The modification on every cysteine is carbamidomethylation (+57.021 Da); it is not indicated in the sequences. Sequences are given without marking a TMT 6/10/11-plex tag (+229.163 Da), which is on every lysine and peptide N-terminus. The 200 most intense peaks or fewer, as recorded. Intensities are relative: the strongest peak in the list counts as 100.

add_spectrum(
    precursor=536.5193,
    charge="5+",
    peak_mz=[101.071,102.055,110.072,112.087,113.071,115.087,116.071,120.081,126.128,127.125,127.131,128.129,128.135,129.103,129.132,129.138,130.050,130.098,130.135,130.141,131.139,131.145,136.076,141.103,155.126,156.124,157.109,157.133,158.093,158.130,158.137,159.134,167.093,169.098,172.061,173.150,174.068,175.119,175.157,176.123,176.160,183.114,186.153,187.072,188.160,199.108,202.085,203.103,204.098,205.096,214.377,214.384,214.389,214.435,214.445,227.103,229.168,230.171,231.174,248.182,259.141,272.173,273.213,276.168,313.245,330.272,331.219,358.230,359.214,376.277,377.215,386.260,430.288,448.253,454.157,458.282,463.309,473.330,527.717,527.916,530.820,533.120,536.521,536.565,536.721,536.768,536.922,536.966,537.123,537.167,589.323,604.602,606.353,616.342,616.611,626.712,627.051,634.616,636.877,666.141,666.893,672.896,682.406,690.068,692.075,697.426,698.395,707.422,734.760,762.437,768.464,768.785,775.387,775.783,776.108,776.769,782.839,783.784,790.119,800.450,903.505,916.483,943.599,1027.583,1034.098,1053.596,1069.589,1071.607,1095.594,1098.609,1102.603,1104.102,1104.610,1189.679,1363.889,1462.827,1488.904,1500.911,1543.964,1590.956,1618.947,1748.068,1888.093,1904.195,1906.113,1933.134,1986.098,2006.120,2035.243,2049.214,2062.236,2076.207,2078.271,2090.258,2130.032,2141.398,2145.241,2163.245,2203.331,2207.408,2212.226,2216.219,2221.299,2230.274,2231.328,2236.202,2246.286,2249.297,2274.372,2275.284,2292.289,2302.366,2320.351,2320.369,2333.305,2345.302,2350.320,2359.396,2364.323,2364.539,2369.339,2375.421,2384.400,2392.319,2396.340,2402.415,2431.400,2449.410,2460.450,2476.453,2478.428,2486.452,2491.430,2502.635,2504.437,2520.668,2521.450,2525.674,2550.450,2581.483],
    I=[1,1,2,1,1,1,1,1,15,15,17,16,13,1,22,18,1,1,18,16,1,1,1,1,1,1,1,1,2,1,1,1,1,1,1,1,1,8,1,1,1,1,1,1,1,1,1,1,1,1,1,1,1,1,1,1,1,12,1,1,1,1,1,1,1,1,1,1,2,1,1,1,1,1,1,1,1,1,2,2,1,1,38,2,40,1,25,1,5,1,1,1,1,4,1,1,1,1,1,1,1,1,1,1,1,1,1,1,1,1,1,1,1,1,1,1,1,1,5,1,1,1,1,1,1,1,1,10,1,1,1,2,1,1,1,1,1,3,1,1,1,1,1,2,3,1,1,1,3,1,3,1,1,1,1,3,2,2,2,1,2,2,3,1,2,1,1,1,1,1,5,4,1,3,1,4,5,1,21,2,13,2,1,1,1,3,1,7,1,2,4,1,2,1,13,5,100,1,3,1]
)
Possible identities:
* EVMGEKKESKPAATTR (confidence 99%)
PTMs: only the fixed ones
Precursor mass error: -0.3 ppm
Backbone bonds with an ion: 11 of 15
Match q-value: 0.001
Protein match: Mitochondrial inner membrane m-AAA protease component AFG3L2 (AFG3L2, Q9Y4W6)
Location: 91-106
Taxon: Homo sapiens
Stretches of unproven order: G4-E5, S9-K10, P11-A12
Assignments: imm(E) 102.055, imm(R-NH3) 112.087, reporter ion 126.128, reporter ion 127.125, reporter ion 127.131, reporter ion 128.129, reporter ion 128.135, reporter ion 129.132, reporter ion 129.138, reporter ion 130.135, reporter ion 130.141, reporter ion 131.139, reporter ion 131.145, y1-H2O 157.109, y1-NH3 158.093, y1 175.119, y1 isotope 176.123, intact tag 230.171, intact tag isotope 231.174, y2-NH3 259.141, y2 276.168, a1 331.219, b1 359.214, y3 377.215, a2 430.288, y4 448.253, b2 458.282, y8++ 530.820, prec-NH3^5 533.120, prec^5 536.521, prec^5 isotope 536.721, prec^5 2nd isotope 536.922, prec^5 3rd isotope 537.123, b3 589.323, y6 616.342, y13+++ 697.426, b5 775.387, y11-H2O++ 943.599, y9 1189.679, a8 1590.956, b8 1618.947, y11 1904.195, y13 2090.258, a12 2203.331, y14 2221.299, b12 2231.328, a13 2274.372, b13 2302.366, y15 2320.369, b15-H2O 2486.452

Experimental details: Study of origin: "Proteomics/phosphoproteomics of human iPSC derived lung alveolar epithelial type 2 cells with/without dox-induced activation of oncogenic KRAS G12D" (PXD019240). Sample species: Homo sapiens. enzyme=trypsin. Source instrument: Q Exactive HF-X. The peak lists were processed by MaxQuant, which moves fragments of known charge to their 1+ m/z.